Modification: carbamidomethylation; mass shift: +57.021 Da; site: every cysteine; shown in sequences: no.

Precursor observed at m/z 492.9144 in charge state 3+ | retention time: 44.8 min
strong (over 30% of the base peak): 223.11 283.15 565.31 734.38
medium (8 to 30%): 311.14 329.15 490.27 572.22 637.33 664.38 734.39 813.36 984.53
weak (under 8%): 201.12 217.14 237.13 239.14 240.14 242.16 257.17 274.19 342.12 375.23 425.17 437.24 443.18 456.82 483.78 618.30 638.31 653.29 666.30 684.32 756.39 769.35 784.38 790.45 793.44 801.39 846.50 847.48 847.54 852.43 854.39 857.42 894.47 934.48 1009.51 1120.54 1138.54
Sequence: IQPEDTEVAGYVR
Probability correct: 0.99
Mods: none; Molecular formula: C64H101N17O23; Mass error: -2.9 ppm; Share of listed intensity explained: 18%; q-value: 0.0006; From protein: Probable serine carboxypeptidase CPVL (cpvl, A0A8C7LQ91); Position in protein: 427-439; Measured neutral mass: 1475.721 Da
Identified fragments: 274.19 = y_2, 565.31 = y_5, 618.30 = y_11(2+), 664.38 = y_6, 666.30 = b_6-H2O, 684.32 = b_6, 793.44 = y_7, 813.36 = b_7, 894.47 = y_8, 1009.51 = y_9, 1120.54 = y_10-H2O, 1138.54 = y_10

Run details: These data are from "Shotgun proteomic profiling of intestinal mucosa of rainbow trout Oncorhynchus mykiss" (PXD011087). The sample is from Oncorhynchus mykiss. Conditions of this sample: material: posterior intestinal mucosa; treatment: Yersinia ruckeri biotype 2 (A7959-11) bath exposure; time: 3 days post exposure; extract: FASP tryptic digest. Protease for the digest: trypsin. Instrument used: TripleTOF 5600.